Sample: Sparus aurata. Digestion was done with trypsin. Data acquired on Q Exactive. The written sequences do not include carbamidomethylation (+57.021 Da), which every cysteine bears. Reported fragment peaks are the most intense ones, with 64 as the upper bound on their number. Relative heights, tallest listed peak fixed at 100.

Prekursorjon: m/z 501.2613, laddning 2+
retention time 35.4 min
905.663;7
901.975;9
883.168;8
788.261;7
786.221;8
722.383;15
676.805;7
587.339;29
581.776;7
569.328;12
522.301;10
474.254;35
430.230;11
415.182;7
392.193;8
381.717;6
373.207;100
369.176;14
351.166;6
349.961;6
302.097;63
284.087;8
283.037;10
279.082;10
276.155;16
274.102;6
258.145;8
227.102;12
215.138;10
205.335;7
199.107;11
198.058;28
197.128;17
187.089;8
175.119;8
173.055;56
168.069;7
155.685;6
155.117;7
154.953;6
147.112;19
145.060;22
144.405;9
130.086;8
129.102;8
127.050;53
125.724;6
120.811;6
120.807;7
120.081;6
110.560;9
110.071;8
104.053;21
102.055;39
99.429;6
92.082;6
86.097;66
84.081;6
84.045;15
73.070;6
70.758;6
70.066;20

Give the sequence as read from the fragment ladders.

The neutral mass is 1000.508 Da for the 2+ precursor at m/z 501.2613.

y ions, from the C-terminus, starting at water plus a proton (19.018):
y1 147.112: +128.094 = K
y2 276.155: +129.043 = E
y3 373.207: +97.052 = P
y4 474.254: +101.047 = T
y5 587.339: +113.085 = L/I
Intact peptide (MH+) less the final y ion: 414.18 = a stretch that the mass alone does not identify

b ladder (N-terminus first), start = proton (1.007):
b2 173.055: +172.048 = possibly D + G
b3 302.097: +129.042 = E
b4 415.182: +113.085 = L/I

Putting the steps together: <172.048>ELLTPEK. This is not a full sequence. Mass does not tell L from I, so L stands for either.

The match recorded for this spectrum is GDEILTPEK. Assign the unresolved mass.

172.048: GD, 172.048 by calculation
Peptide mass: 1000.508 Da (calculated).

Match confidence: near certain, 99%
Fragment ions: 70.07: immonium P, 84.05: immonium E-H2O, 84.08: immonium K-NH3, 86.10: immonium L/I, 102.06: immonium E, 129.10: y(1)-H2O, 130.09: y(1)-NH3, 145.06: a(2), 147.11: y(1), 173.06: b(2), 197.13: internal LT-H2O, 199.11: internal TP, 215.14: internal LT, 227.10: internal PE, 258.15: y(2)-H2O, 274.10: a(3), 276.16: y(2), 284.09: b(3)-H2O, 302.10: b(3), 373.21: y(3), 415.18: b(4), 474.25: y(4), 569.33: y(5)-H2O, 587.34: y(5)